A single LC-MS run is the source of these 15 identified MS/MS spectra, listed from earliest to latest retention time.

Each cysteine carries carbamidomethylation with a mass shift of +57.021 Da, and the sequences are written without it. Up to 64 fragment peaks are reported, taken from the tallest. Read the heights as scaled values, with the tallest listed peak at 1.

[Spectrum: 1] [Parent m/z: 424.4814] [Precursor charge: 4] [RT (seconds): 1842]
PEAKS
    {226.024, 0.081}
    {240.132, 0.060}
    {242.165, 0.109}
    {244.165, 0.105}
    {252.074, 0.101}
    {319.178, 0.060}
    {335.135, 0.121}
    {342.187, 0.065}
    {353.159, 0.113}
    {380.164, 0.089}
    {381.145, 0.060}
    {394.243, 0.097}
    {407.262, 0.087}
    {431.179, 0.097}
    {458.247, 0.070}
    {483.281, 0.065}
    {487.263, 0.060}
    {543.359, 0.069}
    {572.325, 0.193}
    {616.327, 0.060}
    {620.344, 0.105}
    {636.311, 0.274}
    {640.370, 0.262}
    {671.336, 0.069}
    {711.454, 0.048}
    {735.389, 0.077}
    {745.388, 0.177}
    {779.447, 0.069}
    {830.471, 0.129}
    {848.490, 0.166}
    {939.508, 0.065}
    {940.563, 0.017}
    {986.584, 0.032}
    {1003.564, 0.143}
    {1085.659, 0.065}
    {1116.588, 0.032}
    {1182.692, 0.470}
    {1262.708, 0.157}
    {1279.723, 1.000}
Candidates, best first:
- EATNPPVIKEDEKPK	90%
Modified residues: none
Share of listed intensity explained: 42%
Bonds covered: 4 of 14
Source protein: Protein disulfide-isomerase (pdia3.L, A0A974DDA7)
Protein's organism: Xenopus laevis
Assigned peaks: 244.165 y2 | 407.262 internal PPVI | 616.327 y5 | 640.370 y11(2+) | 1182.692 y10 | 1262.708 y11-NH3 | 1279.723 y11

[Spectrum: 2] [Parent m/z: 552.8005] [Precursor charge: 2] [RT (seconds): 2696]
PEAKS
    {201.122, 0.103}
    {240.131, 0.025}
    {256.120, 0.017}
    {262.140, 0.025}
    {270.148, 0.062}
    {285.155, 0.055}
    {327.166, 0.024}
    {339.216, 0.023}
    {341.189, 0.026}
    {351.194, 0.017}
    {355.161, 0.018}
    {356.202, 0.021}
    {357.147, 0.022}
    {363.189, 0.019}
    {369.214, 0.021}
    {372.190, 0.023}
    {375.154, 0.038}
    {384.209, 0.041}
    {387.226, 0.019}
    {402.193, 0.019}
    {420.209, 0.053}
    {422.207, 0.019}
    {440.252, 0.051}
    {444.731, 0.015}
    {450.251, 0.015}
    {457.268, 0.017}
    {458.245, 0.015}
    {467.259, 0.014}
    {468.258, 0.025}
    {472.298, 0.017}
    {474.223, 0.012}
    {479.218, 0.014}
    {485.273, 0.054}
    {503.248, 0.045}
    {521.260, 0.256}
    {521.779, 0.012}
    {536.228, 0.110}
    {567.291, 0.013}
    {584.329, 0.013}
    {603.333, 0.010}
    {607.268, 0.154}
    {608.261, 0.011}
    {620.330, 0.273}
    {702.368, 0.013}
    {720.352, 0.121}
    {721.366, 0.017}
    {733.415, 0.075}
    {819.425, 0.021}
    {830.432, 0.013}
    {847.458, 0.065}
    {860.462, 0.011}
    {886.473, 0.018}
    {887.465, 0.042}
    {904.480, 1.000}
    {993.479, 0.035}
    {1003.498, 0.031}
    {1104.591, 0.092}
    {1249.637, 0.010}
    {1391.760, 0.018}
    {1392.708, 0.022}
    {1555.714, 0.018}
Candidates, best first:
- TVGNIVTGTDK	99%
Modified residues: none
Share of listed intensity explained: 66%
Bonds covered: 8 of 10
Assigned peaks: 201.122 b2 | 240.131 b3-H2O | 262.140 y2 | 285.155 internal GNI | 355.161 b4-NH3 | 363.189 y3 | 372.190 b4 | 375.154 internal TGTD | 402.193 y4-H2O | 420.209 y4 | 467.259 b5-H2O | 485.273 b5 | 503.248 y5-H2O | 521.260 y5 | 620.330 y6 | 733.415 y7 | 830.432 y8-NH3 | 847.458 y8 | 886.473 y9-H2O | 904.480 y9 | 1104.591 prec

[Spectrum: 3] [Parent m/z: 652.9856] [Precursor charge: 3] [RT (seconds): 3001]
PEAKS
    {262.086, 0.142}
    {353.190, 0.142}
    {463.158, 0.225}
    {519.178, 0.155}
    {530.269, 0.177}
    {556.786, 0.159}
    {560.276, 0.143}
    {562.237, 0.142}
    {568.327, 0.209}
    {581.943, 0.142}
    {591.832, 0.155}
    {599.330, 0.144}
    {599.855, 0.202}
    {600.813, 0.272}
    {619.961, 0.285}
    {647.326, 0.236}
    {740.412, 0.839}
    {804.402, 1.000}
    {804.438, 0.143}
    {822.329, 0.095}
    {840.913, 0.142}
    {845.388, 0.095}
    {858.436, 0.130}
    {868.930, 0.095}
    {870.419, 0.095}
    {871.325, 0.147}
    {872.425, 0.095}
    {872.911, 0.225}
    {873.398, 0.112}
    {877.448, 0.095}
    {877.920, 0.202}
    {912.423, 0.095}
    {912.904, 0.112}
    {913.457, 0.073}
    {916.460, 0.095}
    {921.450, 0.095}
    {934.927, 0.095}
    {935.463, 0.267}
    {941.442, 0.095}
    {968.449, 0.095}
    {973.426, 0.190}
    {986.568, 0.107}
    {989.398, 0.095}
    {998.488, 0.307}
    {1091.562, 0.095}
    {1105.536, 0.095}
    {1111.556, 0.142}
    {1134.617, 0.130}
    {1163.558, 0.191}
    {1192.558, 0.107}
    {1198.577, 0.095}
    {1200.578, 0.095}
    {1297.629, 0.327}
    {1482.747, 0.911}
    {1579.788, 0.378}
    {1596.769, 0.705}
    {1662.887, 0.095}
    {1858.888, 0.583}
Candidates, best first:
- VNM(ox)NGGAVSLGHPIGM(ox)SGAR	90%
Modified residues: oxidation on M3 and oxidation on M16
Share of listed intensity explained: 36%
Bonds covered: 8 of 19
Source protein: Acetyl-CoA acetyltransferase A, mitochondrial (acat1-a, Q6NU46)
Protein's organism: Xenopus laevis
Assigned peaks: 530.269 y6-CH4SO | 581.943 y18(3+) | 619.961 y19(3+) | 804.402 y8 | 872.425 y18(2+) | 941.442 b10-H2O | 998.488 y10 | 1111.556 y11 | 1198.577 y12 | 1482.747 y16 | 1579.788 y17-NH3 | 1596.769 y17

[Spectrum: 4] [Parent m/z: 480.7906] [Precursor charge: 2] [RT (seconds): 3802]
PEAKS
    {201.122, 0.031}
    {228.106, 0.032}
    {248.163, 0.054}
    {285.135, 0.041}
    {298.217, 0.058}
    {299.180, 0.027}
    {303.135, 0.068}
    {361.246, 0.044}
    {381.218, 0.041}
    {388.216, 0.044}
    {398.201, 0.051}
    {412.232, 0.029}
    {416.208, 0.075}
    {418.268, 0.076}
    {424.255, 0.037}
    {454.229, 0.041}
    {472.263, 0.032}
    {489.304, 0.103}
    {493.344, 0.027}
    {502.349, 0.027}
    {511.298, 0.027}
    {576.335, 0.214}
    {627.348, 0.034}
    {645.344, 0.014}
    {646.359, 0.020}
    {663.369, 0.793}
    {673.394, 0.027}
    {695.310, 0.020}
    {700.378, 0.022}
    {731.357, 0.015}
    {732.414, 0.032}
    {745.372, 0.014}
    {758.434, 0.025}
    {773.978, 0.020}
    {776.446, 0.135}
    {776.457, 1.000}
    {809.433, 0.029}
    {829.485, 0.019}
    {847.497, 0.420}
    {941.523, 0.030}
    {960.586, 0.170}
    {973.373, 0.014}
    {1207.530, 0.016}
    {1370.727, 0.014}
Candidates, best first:
- IAISSAGITK	99%
Modified residues: none
Share of listed intensity explained: 49%
Bonds covered: 8 of 9
Source protein: (3R)-3-hydroxyacyl-CoA dehydrogenase (XELAEV_18042414mg, A0A974C408)
Protein's organism: Xenopus laevis
Assigned peaks: 248.163 y2 | 298.217 b3 | 361.246 y3 | 418.268 y4 | 424.255 y9(2+) | 489.304 y5 | 576.335 y6 | 645.344 y7-H2O | 663.369 y7 | 758.434 y8-H2O | 776.446 y8 | 829.485 y9-H2O | 847.497 y9

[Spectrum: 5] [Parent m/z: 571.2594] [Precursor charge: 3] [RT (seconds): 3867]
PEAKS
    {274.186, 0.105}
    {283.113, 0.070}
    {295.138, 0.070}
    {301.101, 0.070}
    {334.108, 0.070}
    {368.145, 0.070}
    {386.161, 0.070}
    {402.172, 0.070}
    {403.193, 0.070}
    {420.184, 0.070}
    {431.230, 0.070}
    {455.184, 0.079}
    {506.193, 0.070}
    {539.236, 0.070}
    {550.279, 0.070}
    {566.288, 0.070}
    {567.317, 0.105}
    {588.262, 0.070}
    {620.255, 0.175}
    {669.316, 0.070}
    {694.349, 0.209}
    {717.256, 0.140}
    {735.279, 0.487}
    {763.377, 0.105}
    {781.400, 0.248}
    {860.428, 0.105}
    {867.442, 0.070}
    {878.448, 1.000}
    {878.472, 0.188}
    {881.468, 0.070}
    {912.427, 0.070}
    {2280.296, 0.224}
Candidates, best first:
- M(ox)DATANDVPSQYEVR	90%
Modified residues: oxidation on M1
Share of listed intensity explained: 42%
Bonds covered: 6 of 14
Source protein: Protein disulfide-isomerase (pdia3.L, A0A974DDA7)
Protein's organism: Xenopus laevis
Assigned peaks: 274.186 y2 | 334.108 b3 | 506.193 b5 | 566.288 y4 | 694.349 y5 | 717.256 b7-H2O | 763.377 y6-H2O | 860.428 y7-H2O | 878.448 y7

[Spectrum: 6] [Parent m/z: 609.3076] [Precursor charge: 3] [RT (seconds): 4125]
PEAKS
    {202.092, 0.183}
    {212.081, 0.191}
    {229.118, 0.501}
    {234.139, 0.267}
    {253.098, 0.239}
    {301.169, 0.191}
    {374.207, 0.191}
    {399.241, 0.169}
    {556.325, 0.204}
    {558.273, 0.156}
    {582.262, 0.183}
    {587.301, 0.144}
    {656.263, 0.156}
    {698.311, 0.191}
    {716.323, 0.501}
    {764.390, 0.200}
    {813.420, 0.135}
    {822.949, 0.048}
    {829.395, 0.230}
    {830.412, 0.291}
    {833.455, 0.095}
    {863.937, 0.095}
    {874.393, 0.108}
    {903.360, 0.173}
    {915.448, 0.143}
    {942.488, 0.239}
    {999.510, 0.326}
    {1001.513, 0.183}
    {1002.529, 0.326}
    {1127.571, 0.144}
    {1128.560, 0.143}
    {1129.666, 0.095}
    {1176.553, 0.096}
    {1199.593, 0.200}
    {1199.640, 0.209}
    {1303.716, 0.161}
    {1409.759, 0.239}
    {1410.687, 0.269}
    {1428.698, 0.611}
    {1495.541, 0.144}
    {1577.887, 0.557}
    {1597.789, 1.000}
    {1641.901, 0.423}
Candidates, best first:
- VEAVNNAEGIIHDTESK	90%
Modified residues: none
Share of listed intensity explained: 32%
Bonds covered: 7 of 16
Assigned peaks: 229.118 b2 | 698.311 y6-H2O | 716.323 y6 | 829.395 y7 | 942.488 y8 | 999.510 y9 | 1128.560 y10 | 1199.593 y11 | 1597.789 y15

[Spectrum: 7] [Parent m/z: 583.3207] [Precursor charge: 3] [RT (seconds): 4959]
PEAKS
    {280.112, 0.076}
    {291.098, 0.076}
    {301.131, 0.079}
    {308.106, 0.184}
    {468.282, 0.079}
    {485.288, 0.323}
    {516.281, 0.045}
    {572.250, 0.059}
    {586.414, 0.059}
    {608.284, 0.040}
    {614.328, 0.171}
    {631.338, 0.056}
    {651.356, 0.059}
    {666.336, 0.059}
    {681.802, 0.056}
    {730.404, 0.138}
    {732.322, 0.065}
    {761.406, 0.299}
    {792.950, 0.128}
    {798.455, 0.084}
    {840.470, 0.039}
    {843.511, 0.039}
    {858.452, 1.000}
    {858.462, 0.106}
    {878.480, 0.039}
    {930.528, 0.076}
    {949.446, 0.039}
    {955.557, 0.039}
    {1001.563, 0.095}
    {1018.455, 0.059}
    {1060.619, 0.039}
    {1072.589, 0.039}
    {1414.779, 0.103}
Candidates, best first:
- YGLIYHASLVGQTTPK	90%
Modified residues: none
Share of listed intensity explained: 17%
Bonds covered: 7 of 15
Assigned peaks: 631.338 y6 | 651.356 y12(2+) | 730.404 y7 | 792.950 y15(2+) | 930.528 y9 | 1001.563 y10 | 1414.779 y13

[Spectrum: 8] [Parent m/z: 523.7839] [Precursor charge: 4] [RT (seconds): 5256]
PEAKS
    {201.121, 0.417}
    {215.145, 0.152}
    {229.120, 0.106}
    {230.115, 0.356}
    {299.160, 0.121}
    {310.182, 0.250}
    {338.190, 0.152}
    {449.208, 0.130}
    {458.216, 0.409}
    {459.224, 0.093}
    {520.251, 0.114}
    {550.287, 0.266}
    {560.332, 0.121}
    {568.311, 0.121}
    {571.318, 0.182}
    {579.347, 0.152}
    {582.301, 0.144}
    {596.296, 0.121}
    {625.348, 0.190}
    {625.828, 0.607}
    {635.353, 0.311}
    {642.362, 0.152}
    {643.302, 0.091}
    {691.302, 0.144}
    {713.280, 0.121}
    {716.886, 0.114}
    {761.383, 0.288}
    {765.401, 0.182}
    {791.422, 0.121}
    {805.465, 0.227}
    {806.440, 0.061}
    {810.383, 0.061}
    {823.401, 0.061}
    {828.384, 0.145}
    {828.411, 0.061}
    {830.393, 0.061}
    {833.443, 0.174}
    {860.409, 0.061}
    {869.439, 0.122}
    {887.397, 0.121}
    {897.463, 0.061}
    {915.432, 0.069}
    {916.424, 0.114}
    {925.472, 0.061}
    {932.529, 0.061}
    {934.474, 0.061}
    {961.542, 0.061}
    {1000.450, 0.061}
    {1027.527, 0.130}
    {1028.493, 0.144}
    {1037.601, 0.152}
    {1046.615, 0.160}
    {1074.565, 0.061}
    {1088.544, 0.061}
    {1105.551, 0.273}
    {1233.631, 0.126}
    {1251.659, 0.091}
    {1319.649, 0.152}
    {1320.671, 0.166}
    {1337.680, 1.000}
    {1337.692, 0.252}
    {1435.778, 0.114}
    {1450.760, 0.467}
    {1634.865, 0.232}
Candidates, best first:
- DLTQIAISPNNHEVHIYK	90%
Modified residues: none
Share of listed intensity explained: 44%
Bonds covered: 9 of 17
Assigned peaks: 201.121 a2 | 229.120 b2 | 310.182 y2 | 458.216 b4 | 560.332 y4 | 571.318 b5 | 625.828 y10(2+) | 642.362 y5-NH3 | 716.886 y12-H2O(2+) | 761.383 y13(2+) | 925.472 y7 | 1233.631 y10-NH3 | 1319.649 y11-H2O | 1320.671 y11-NH3 | 1337.680 y11 | 1450.760 y12 | 1634.865 y14

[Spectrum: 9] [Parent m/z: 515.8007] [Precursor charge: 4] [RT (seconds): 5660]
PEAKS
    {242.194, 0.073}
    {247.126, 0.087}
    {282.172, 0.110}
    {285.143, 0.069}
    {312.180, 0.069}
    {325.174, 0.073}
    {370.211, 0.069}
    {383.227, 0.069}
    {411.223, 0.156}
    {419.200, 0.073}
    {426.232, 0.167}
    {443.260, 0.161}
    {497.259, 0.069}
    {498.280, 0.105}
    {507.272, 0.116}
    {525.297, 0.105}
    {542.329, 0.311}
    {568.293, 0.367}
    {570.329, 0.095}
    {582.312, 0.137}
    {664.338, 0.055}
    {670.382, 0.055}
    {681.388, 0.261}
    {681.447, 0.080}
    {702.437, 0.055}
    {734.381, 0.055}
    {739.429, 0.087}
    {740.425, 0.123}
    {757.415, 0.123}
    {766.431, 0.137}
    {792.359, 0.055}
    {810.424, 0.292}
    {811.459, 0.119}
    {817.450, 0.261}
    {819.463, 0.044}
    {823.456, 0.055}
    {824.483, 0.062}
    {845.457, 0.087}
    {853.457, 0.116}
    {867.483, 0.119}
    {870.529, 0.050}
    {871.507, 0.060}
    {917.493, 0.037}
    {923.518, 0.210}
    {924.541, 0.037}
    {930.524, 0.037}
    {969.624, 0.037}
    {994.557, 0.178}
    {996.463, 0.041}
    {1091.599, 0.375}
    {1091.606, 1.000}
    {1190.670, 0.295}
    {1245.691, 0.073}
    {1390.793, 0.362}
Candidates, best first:
- KISNVQSIVPALEIANAHR	99%
Modified residues: none
Share of listed intensity explained: 48%
Bonds covered: 13 of 18
Source protein: 60 kDa heat shock protein, mitochondrial (hspd1.L, A0A1L8EX90)
Protein's organism: Xenopus laevis
Assigned peaks: 312.180 y2 | 370.211 b7-H2O(2+) | 411.223 internal PALE | 426.232 b4-NH3 | 443.260 b4 | 497.259 y4 | 525.297 b5-NH3 | 542.329 b5 | 568.293 y5 | 670.382 b6 | 681.388 y6 | 757.415 b7 | 810.424 y7 | 923.518 y8 | 994.557 y9 | 1091.599 y10 | 1190.670 y11 | 1390.793 y13

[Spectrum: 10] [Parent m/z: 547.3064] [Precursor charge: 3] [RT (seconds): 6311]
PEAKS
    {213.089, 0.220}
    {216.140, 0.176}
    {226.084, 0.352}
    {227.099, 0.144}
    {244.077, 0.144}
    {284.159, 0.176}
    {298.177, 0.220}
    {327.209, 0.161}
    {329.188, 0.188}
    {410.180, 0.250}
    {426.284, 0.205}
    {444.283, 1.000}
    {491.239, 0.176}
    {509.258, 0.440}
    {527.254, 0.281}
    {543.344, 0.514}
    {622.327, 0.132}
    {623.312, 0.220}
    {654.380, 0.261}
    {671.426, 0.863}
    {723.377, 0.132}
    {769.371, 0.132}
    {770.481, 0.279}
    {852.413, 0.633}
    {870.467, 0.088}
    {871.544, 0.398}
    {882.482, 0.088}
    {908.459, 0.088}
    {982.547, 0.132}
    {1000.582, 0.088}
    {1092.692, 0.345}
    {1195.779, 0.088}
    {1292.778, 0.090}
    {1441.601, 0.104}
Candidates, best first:
- ENSPVIETVQVPLSK	90%
Modified residues: none
Share of listed intensity explained: 50%
Bonds covered: 6 of 14
Source protein: Polyribonucleotide nucleotidyltransferase 1, mitochondrial (XELAEV_18028835mg, A0A974CQI2)
Protein's organism: Xenopus laevis
Assigned peaks: 226.084 b2-H2O | 298.177 internal PLS | 327.209 y6-H2O(2+) | 444.283 y4 | 527.254 b5 | 543.344 y5 | 622.327 b6-H2O | 623.312 b6-NH3 | 654.380 y6-NH3 | 769.371 b7 | 770.481 y7 | 852.413 b8-H2O | 982.547 y9-H2O | 1000.582 y9

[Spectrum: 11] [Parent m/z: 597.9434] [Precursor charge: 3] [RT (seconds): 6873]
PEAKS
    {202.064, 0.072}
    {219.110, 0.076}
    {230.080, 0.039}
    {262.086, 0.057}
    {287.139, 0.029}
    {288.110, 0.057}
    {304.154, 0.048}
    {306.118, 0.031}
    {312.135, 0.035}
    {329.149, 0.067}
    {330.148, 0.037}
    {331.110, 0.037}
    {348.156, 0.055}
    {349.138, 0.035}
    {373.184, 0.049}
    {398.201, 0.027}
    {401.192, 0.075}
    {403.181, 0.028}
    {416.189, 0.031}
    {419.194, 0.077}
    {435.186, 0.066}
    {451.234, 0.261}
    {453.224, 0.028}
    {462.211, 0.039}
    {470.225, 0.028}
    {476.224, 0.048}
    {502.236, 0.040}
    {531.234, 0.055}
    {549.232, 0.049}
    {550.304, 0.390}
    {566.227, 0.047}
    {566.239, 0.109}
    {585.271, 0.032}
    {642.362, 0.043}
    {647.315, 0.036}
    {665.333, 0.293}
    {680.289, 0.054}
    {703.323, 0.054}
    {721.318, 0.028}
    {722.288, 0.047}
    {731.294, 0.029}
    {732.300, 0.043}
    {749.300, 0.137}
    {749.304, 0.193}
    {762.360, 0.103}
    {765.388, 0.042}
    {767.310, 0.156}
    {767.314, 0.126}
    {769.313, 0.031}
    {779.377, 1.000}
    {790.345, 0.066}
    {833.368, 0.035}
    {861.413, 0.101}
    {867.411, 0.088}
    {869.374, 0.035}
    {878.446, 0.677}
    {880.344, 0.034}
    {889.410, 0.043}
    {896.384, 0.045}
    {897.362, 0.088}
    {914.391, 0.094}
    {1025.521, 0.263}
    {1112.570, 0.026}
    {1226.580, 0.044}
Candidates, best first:
- AM(ox)SIM(ox)NSFVNDVFER	99%
Modified residues: oxidation on M2 and oxidation on M5
Share of listed intensity explained: 67%
Bonds covered: 10 of 14
Assigned peaks: 230.080 internal ND | 287.139 y2-NH3 | 306.118 b3 | 329.149 internal VND | 401.192 b4-H2O | 419.194 b4 | 451.234 y3 | 502.236 b5-CH4SO | 550.304 y4 | 566.227 b5 | 647.315 y5-H2O | 665.333 y5 | 680.289 b6 | 749.300 b7-H2O | 762.360 y6-NH3 | 767.310 b7 | 779.377 y6 | 861.413 y7-NH3 | 878.446 y7 | 896.384 b8-H2O | 897.362 b8-NH3 | 914.391 b8 | 1025.521 y8 | 1112.570 y9 | 1226.580 y10

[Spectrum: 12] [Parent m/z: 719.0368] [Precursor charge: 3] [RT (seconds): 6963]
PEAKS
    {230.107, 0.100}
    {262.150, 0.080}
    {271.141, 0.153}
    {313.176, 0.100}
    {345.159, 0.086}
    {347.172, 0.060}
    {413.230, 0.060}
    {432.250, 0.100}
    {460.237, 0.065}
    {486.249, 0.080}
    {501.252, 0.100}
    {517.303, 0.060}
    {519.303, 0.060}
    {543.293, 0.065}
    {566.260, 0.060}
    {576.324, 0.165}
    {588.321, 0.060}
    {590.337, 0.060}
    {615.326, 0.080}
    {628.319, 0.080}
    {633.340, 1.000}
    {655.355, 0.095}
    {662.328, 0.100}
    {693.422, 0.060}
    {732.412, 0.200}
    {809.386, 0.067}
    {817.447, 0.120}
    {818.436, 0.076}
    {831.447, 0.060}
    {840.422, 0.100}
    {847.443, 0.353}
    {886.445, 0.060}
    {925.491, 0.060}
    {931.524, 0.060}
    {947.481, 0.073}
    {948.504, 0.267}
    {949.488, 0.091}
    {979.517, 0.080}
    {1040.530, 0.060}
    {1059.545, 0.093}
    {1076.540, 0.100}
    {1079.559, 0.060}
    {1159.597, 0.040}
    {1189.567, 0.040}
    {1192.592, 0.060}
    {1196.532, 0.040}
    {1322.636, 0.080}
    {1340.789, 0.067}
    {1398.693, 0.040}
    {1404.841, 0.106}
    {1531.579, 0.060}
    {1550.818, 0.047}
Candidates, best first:
- AAQLGFGGIYTQTDVGGSGLSR	90%
Modified residues: none
Share of listed intensity explained: 50%
Bonds covered: 11 of 21
Source protein: Isobutyryl-CoA dehydrogenase, mitochondrial (acad8.L, Q6PGS8)
Protein's organism: Xenopus laevis
Assigned peaks: 262.150 y2 | 271.141 b3 | 432.250 y4 | 519.303 y5 | 576.324 y6 | 588.321 b6 | 615.326 y7-H2O | 628.319 b7-NH3 | 633.340 y7 | 662.328 y13-NH3(2+) | 732.412 y8 | 847.443 y9 | 886.445 y18(2+) | 1076.540 y11 | 1079.559 b11 | 1159.597 y12-H2O | 1322.636 y13-H2O

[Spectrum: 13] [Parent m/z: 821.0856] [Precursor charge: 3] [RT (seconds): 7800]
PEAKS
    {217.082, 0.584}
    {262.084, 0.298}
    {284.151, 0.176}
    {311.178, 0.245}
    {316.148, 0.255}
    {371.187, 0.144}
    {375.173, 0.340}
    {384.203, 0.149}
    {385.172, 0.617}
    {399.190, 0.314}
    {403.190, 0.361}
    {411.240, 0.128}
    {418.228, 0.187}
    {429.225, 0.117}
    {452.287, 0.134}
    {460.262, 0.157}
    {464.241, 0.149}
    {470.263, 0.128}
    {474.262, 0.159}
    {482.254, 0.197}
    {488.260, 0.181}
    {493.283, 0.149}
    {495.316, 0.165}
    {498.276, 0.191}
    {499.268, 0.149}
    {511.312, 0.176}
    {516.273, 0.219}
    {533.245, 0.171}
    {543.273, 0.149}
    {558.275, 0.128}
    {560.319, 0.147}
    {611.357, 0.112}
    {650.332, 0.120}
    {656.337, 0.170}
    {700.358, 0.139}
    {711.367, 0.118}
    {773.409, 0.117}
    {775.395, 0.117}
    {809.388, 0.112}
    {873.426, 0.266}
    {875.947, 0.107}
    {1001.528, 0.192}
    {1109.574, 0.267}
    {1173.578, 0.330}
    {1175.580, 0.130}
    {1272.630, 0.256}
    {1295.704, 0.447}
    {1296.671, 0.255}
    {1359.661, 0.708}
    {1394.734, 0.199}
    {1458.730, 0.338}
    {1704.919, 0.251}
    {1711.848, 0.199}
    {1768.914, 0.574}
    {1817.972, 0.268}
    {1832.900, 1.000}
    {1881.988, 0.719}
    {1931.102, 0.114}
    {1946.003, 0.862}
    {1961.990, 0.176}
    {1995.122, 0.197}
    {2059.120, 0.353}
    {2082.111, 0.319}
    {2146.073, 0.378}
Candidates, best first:
- TDVSILGGM(ox)IVSVGDKYIDM(ox)STK	90%
Modified residues: oxidation on M9 and oxidation on M20
Share of listed intensity explained: 34%
Bonds covered: 7 of 22
Assigned peaks: 217.082 b2 | 375.173 internal LGGM(ox) | 385.172 b4-H2O | 403.190 b4 | 516.273 b5 | 1272.630 y11 | 1359.661 y12 | 1394.734 y13-CH4SO | 1458.730 y13 | 1832.900 y17 | 1881.988 y18-CH4SO | 2082.111 y20-CH4SO

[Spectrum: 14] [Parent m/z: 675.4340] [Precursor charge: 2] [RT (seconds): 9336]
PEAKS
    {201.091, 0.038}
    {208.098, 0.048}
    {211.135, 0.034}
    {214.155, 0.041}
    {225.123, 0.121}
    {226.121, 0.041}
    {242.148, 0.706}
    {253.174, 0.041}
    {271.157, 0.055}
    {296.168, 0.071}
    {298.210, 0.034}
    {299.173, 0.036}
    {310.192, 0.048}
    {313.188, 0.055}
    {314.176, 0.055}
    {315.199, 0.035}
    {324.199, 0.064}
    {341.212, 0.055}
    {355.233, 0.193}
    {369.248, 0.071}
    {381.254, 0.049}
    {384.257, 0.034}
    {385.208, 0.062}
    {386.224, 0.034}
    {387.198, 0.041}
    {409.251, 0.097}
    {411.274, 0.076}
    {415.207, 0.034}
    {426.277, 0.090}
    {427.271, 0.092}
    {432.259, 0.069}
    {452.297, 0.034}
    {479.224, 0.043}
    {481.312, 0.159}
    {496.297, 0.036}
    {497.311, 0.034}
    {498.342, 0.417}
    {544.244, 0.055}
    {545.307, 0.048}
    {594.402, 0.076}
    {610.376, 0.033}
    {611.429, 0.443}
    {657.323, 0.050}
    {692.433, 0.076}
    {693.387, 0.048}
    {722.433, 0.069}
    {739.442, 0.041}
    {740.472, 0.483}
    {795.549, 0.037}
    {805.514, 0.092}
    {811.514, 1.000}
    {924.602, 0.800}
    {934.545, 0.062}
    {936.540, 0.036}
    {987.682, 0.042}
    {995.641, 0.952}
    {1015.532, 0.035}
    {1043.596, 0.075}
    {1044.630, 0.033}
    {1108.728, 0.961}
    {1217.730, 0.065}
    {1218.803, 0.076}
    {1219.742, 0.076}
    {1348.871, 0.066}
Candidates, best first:
- LQIALAELPLLR	99%
Modified residues: none
Share of listed intensity explained: 76%
Bonds covered: 7 of 11
Assigned peaks: 201.091 internal AE | 214.155 a2 | 225.123 b2-NH3 | 242.148 b2 | 313.188 internal QIA | 314.176 internal LAE | 355.233 b3 | 384.257 y3-NH3 | 409.251 b4-NH3 | 426.277 b4 | 481.312 y4-NH3 | 498.342 y4 | 594.402 y5-NH3 | 610.376 y11-NH3(2+) | 611.429 y5 | 739.442 b7 | 740.472 y6 | 811.514 y7 | 924.602 y8 | 995.641 y9 | 1044.630 b10-H2O | 1108.728 y10 | 1219.742 y11-NH3

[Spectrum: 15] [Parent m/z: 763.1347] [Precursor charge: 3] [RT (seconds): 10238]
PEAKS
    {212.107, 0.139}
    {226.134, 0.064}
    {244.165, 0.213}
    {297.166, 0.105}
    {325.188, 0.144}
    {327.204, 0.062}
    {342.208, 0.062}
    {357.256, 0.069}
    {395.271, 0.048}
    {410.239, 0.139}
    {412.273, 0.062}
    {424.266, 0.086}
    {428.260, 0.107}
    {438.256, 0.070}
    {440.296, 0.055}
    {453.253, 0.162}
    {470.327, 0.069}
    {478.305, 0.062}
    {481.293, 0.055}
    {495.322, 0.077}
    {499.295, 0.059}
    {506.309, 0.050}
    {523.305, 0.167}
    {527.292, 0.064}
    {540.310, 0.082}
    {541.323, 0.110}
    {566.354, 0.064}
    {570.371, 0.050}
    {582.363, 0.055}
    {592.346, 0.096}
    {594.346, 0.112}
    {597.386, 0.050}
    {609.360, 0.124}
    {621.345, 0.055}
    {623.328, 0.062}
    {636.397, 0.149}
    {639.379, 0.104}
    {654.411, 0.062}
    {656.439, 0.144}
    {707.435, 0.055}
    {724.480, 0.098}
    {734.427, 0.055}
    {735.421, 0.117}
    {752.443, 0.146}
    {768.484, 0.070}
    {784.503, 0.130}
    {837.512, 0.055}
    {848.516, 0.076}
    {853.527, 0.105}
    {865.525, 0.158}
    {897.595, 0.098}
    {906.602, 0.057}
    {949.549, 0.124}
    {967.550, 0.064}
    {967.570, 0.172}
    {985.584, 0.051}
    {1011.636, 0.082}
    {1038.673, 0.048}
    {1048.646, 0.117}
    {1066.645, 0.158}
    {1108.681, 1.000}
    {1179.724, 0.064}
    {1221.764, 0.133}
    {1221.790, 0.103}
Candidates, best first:
- LLGGVTIAQGGVLPNIQSVLLPK	99%
Modified residues: none
Share of listed intensity explained: 49%
Bonds covered: 13 of 22
Assigned peaks: 244.165 y2 | 325.188 internal LPN | 327.204 internal LGGV | 357.256 y3 | 440.296 b5 | 453.253 internal PNIQ | 470.327 y4 | 506.309 y9(2+) | 636.397 b7-H2O | 654.411 b7 | 656.439 y6 | 707.435 b8-H2O | 784.503 y7 | 853.527 b9 | 865.525 y17-NH3(2+) | 897.595 y8 | 949.549 b11-H2O | 967.550 b11 | 1011.636 y9 | 1066.645 b12 | 1108.681 y10 | 1179.724 b13 | 1221.764 y11

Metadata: organism=Xenopus laevis. The study asks which chromatin-bound and nuclear proteins interact with Polo-like kinase 1 during unperturbed DNA replication in Xenopus egg extracts. Sperm nuclei replicated in extract for 15 or 60 minutes were cross-linked, their chromatin was sheared, and it was immunoprecipitated with anti-Plk1 or pre-immune control serum before shotgun proteomics. Recorded for this sample: material: chromatin immunoprecipitate from sperm nuclei replicated in egg extract; extract: formaldehyde cross-linked chromatin immunoprecipitation, in-gel tryptic digest. The digestion used trypsin. MS used: TripleTOF 4600.